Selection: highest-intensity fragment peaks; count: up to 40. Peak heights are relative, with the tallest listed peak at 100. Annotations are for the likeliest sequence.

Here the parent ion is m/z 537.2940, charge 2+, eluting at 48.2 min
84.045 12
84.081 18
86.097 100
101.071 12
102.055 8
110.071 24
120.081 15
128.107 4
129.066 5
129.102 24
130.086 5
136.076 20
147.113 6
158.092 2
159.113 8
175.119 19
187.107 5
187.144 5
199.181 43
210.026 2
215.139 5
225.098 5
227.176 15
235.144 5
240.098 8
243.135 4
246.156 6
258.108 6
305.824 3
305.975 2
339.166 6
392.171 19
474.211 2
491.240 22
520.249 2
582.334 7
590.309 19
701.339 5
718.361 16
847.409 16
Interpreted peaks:
- 175.119: y1+
- 392.171: y3+
- 491.240: y4+
- 590.309: y5+
- 718.361: y6+
- 847.409: y7+
- 227.176: b2+
- 158.092: y1-NH3+
- 474.211: y4-NH3+
- 701.339: y6-NH3+
- 199.181: a2+
- 215.139: int(LE-CO)
- 240.098: int(EQ-H2O)
- 243.135: int(LE)
- 258.108: int(EQ)
- 84.045: imm(E-H2O)
- 86.097: imm(L/I)
- 101.071: imm(Q)
- 102.055: imm(E)
Interpretation: LLEQVVGC(cam)R [99%]
Modified residues: carbamidomethylation on C8
Chemical formula: C45H80N14O14S
Theoretical neutral mass: 1072.5699 Da
Protein: Vacuolar protein sorting-associated protein 35 (BN1205_102760, B6KFQ5)
Stretches of unproven order: G7-C8

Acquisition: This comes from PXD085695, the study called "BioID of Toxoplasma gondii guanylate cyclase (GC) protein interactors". The origin of the sample is Toxoplasma gondii RH. Enzyme: trypsin. Spectrometer: Q Exactive.